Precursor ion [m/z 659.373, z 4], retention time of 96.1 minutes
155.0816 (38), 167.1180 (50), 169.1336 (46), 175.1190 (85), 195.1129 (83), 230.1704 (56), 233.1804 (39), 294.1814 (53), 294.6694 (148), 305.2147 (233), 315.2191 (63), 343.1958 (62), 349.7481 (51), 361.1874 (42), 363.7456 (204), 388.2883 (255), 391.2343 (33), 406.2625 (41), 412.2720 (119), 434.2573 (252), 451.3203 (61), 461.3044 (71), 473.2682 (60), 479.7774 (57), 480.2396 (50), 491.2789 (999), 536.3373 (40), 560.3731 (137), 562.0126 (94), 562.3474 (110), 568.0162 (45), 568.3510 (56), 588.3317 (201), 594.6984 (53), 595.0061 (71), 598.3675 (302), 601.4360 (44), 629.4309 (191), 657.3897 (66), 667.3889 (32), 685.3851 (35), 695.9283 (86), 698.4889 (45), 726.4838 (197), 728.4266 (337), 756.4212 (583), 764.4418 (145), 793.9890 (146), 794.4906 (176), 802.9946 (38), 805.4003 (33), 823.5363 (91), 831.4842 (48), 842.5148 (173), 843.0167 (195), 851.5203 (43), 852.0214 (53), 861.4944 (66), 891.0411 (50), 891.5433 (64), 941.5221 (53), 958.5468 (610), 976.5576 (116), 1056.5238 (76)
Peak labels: 491.2789 b2; 958.5468 y9-H3PO4; 756.4212 b5; 728.4266 a5; 598.3675 y5; 434.2573 b1; 305.2147 tag ion; 588.3317 b3; 726.4838 int(PPVK(tmtpro)); 843.0167 y13-H3PO4 2+ M+1; 629.4309 int(PVK(tmtpro)); 794.4906 y12-H3PO4 2+ M+1; 842.5148 y13-H3PO4 2+; 793.9890 y12-H3PO4 2+; 764.4418 y7-H3PO4; 823.5363 int(PPPVK(tmtpro)); 695.9283 y10-H3PO4 2+; 175.1190 y1; 195.1129 int(PP); 1056.5238 y9; 657.3897 a4; 861.4944 y8-H3PO4; 891.5433 y14-H3PO4 2+ M+1; 473.2682 b2-H2O; 479.7774 y9-H3PO4 2+; 294.1814 int(PPV); 167.1180 int(PP-CO); 480.2396 y8 2+; 891.0411 y14-H3PO4 2+; 406.2625 a1; 155.0816 int(GP); 685.3851 b4; 391.2343 int(PPPV); 667.3889 y6-H3PO4
Putative peptide: (tmtpro)-EGPPAPPPVK(tmtpro)PPPS(ph)PVNIR [0.99]
Modified residues: a TMTpro tag on the N-terminus, a TMTpro tag on K10 and phosphorylation on S14
Formula: C106[13C]14H195N26[15N]4O33P
Monoisotopic mass: 2633.4592 Da
Matched intensity: 72%
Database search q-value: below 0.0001
Organism: Homo sapiens

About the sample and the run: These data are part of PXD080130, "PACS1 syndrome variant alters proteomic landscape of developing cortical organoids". This sample is of Homo sapiens origin. Recorded for this sample: material: cortical organoids. Proteins were proteolysed with trypsin. The measurements used Orbitrap Fusion Lumos as the mass spectrometer and HCD for fragmentation.